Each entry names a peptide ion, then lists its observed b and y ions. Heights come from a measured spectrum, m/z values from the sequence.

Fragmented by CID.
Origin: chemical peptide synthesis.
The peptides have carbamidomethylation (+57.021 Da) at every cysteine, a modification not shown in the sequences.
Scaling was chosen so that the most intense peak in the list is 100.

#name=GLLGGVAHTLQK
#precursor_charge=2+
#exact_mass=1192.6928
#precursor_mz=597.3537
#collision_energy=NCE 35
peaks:
#1 275.1714 = 5 y(2)
#2 284.1969 = 6 b(3)
#3 341.2183 = 3 b(4)
#4 349.2032 = 2 y(6)^2
#5 353.2057 = 3 b(8)^2
#6 388.2554 = 6 y(3)
#7 398.2398 = 7 b(5)
#8 427.2481 = 9 y(8)^2
#9 455.7589 = 45 y(9)^2
#10 460.2716 = 1 b(10)^2
#11 489.3031 = 28 y(4)
#12 497.3082 = 13 b(6)
#13 512.3009 = 100 y(10)^2
#14 524.3009 = 2 b(11)^2
#15 568.3453 = 20 b(7)
#16 626.3621 = 26 y(5)
#17 697.3992 = 61 y(6)
#18 705.4042 = 16 b(8)
#19 796.4676 = 11 y(7)
#20 806.4519 = 9 b(9)
#21 853.4890 = 24 y(8)
#22 910.5105 = 57 y(9)
#23 919.5359 = 12 b(10)
#24 1023.5945 = 8 y(10)
#25 1047.5946 = 22 b(11)
END

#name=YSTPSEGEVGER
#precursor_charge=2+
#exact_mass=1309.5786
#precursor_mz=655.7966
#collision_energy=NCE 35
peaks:
#1 352.1503 = 5 b(3)
#2 361.1830 = 7 y(3)
#3 460.2514 = 11 y(4)
#4 480.2251 = 41 y(9)^2
#5 530.7489 = 80 y(10)^2
#6 574.2650 = 2 y(11)^2
#7 589.2940 = 5 y(5)
#8 646.3155 = 100 y(6)
#9 775.3581 = 5 y(7)
#10 851.3417 = 2 b(8)
#11 862.3901 = 5 y(8)
#12 950.4102 = 5 b(9)
#13 959.4429 = 86 y(9)
#14 1060.4906 = 11 y(10)
#15 1136.4742 = 5 b(11)
END

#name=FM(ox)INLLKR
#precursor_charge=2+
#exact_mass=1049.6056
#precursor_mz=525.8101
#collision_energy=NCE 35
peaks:
#1 175.1190 = 14 y(1)
#2 295.1111 = 29 b(2)
#3 303.2139 = 14 y(2)
#4 378.7581 = 14 y(6)^2
#5 408.1952 = 14 b(3)
#6 416.2980 = 21 y(3)
#7 452.2758 = 29 y(7)^2
#8 635.3221 = 7 b(5)
#9 643.4250 = 43 y(5)
#10 748.4062 = 7 b(6)
#11 756.5090 = 100 y(6)
END

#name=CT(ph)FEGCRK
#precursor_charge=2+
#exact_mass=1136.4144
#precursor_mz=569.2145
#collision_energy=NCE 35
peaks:
#1 342.0519 = 1 b(2)
#2 398.6922 = 3 y(6)^2
#3 489.1204 = 1 b(3)
#4 520.2661 = 100 y(4)
#5 649.3086 = 1 y(5)
#6 796.3770 = 2 y(6)
END

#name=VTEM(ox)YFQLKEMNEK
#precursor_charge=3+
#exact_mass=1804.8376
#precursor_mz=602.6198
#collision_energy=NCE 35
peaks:
#1 201.1234 = 3 b(2)
#2 389.6918 = 1 y(6)^2
#3 446.2339 = 1 y(7)^2
#4 510.2632 = 2 y(8)^2
#5 583.7974 = 3 y(9)^2
#6 650.2814 = 1 y(5)
#7 665.3290 = 7 y(10)^2
#8 738.8467 = 23 y(11)^2
#9 803.3680 = 100 y(12)^2
#10 853.8918 = 17 y(13)^2
END

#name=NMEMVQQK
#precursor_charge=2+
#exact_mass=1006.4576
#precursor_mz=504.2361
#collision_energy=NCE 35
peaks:
#1 246.0907 = 35 b(2)
#2 275.1714 = 7 y(2)
#3 375.1333 = 23 b(3)
#4 403.2299 = 21 y(3)
#5 447.2146 = 16 y(7)^2
#6 605.2422 = 16 b(5)
#7 633.3389 = 43 y(5)
#8 733.3008 = 4 b(6)
#9 762.3815 = 100 y(6)
#10 861.3593 = 6 b(7)
END